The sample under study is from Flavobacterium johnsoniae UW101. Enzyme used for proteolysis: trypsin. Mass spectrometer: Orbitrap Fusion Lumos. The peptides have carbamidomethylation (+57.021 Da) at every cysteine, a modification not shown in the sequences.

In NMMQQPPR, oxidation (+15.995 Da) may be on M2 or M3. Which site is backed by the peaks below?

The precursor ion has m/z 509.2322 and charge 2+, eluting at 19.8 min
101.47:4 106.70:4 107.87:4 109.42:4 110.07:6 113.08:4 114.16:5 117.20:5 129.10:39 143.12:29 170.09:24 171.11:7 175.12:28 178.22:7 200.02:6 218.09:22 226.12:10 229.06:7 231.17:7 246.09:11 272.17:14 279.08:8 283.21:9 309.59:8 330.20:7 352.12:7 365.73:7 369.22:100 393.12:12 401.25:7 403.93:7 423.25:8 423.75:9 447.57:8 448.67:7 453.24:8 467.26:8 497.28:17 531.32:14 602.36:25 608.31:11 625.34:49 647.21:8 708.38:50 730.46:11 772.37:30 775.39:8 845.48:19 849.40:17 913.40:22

Site assignment: M3 (NMM[Oxidation]QQPPR). Compatible with b2 at 246.09 and y6 at 772.37: M3. Not compatible: M2.

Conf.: 99%
Fragment matches: 175.12: y1 +R; 272.17: y2 +P; 369.22: y3 +P; 497.28: y4 +Q; 625.34: y5 +Q; 772.37: y6 +M[Oxidation]; 246.09: b2 +NM; 393.12: b3 +M[Oxidation]; 608.31: y5-NH3; 708.38: y6-CH4SO; 229.06: b2-NH3; 218.09: a2; 226.12: internal QP; 279.08: internal MM[Oxidation]
Likely interfering peptide: GIDKADIKR (2+), giving 171.11: b2; 531.32: y4; 602.36: y5; 730.46: y6; 845.48: y7